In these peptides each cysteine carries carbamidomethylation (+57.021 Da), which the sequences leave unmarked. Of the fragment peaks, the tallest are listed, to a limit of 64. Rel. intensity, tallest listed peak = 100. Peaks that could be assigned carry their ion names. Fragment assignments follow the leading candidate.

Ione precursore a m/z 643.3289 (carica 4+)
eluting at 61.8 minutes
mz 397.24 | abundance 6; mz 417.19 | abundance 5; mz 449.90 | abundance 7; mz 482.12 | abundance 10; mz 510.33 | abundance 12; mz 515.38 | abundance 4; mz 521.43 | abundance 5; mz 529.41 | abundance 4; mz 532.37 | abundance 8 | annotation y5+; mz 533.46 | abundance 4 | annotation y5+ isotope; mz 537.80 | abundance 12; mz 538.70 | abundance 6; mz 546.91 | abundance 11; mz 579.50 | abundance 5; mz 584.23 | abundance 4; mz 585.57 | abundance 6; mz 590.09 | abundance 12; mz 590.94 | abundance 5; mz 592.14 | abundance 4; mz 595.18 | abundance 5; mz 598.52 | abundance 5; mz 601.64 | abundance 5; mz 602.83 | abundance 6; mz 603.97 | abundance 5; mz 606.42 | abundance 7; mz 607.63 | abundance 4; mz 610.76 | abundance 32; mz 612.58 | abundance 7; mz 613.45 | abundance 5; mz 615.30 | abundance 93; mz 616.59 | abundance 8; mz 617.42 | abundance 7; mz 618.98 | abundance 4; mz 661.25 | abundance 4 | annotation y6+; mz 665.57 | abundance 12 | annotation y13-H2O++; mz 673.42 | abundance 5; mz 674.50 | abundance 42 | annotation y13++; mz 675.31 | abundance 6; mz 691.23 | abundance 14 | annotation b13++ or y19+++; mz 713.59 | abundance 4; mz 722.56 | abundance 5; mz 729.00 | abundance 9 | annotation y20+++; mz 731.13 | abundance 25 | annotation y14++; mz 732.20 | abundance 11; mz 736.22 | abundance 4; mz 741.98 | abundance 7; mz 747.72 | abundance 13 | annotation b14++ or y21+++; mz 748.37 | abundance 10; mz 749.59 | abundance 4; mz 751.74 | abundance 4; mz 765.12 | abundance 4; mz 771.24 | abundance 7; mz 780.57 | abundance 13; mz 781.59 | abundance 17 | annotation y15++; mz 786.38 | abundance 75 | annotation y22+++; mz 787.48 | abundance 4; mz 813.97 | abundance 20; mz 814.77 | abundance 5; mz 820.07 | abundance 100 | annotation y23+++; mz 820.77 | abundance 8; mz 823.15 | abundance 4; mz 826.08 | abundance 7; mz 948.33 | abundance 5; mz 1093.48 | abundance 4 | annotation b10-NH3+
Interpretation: [+42.0106]-ATDGLHENETLASLKSEAESLKGK
How sure: secure, 99%
Molecular formula: C108H180N30O42; Monoisotopic mass: 2569.2871 Da; Error: -0.3 ppm; Bond coverage: 8 of 23; Measured neutral mass: 2569.286 Da; Order not shown by the fragments: D3-G4, L5-E9, A12-A18, S20-K24

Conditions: The study's record names Mus musculus and Rattus norvegicus. Experimental condition: material: brain membrane fraction; treatment: affinity purification with anti-GBRG2; method: Orbitrap Elite, CID top10. Peptides were produced with trypsin as the protease. MS2 resolution: low (0.5 m/z tolerance).